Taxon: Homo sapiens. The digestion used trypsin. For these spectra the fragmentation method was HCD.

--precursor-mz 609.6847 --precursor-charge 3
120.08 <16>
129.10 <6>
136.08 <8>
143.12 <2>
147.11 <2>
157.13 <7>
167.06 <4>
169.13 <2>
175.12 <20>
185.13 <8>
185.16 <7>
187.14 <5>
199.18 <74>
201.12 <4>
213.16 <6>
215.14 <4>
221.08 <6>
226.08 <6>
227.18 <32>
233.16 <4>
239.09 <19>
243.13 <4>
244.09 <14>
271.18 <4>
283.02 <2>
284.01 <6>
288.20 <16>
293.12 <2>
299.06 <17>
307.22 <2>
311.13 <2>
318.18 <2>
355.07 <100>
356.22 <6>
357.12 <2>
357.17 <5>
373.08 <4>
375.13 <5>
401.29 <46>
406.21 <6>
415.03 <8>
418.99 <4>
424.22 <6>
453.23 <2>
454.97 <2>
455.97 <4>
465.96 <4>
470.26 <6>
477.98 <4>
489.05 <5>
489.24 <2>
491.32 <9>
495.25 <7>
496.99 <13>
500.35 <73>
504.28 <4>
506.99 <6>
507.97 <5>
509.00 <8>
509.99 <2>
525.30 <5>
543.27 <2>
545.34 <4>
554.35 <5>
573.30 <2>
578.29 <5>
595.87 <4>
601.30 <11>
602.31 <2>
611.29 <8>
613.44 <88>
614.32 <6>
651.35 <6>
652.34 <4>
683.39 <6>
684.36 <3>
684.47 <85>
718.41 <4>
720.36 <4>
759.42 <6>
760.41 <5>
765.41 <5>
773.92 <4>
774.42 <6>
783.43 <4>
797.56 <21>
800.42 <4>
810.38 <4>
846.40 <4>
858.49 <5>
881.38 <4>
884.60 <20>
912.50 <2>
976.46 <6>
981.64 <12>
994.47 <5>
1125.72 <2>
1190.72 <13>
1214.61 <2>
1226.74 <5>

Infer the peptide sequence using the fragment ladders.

Neutral mass 1826.032 Da (precursor m/z 609.6847, 3+).

y ladder, read from the C-terminal end, beginning with water plus a proton (19.018):
y1 175.12: +156.10 = R
y2 288.20: +113.08 = L/I
y3 401.29: +113.09 = L/I
y4 500.35: +99.06 = V
y5 613.44: +113.09 = L/I
y6 684.47: +71.03 = A
y7 797.56: +113.09 = L/I
y9 981.64: +184.08 = a gap that fits P + S (order open)
y ion 1226.74: +245.10 = a gap that fits M + N (order open)
Gap between the last y ion and the whole peptide (MH+): 600.30 = residues left unassigned

b fragments, read from the N-terminus, starting with one proton (1.007):
b2 227.18: +226.17 = a mass that would fit L/I + L/I
b3 356.22: +129.04 = E
b4 470.26: +114.04 = N
b5 601.30: +131.04 = M
b ion 846.40: +245.10 = a gap that fits M + N (order open)
b ion 1214.61: +368.21 = residues left unassigned

Reading, N- to C-terminus: {226.17}ENM{245.10}{184.08}LALVLLR (unresolved stretches are given as masses). L is written for L/I.

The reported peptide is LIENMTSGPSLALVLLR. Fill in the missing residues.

226.17 = LI (calculated 226.168)
245.10 = TSG (calculated 245.101)
184.08 = PS (calculated 184.085)
Total: 1826.034 Da calculated, 1826.032 Da from the precursor.

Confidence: very strong
Peak identities:
| m/z | ion |
|---|---|
| 175.12 | y(1) |
| 288.20 | y(2) |
| 401.29 | y(3) |
| 500.35 | y(4) |
| 613.44 | y(5) |
| 307.22 | y(5)^2 |
| 684.47 | y(6) |
| 797.56 | y(7) |
| 981.64 | y(9) |
| 491.32 | y(9)^2 |
| 1226.74 | y(12) |
| 227.18 | b(2) |
| 356.22 | b(3) |
| 470.26 | b(4) |
| 601.30 | b(5) |
| 846.40 | b(8) |
| 1214.61 | b(12) |
| 271.18 | y(2)-17 |
| 554.35 | y(11)-18^2 |
| 453.23 | b(4)-17 |
| 199.18 | a(2) |
| 157.13 | internal LA-28 |
| 185.13 | internal LA |
| 185.16 | internal LV-28 |
| 201.12 | internal SL |
| 213.16 | internal LV |
| 215.14 | internal IE-28 |
| 226.08 | internal EN-18 |
| 243.13 | internal IE |
| 244.09 | internal EN |
| 357.12 | internal ENM-18 |
| 357.17 | internal IEN |
| 375.13 | internal ENM |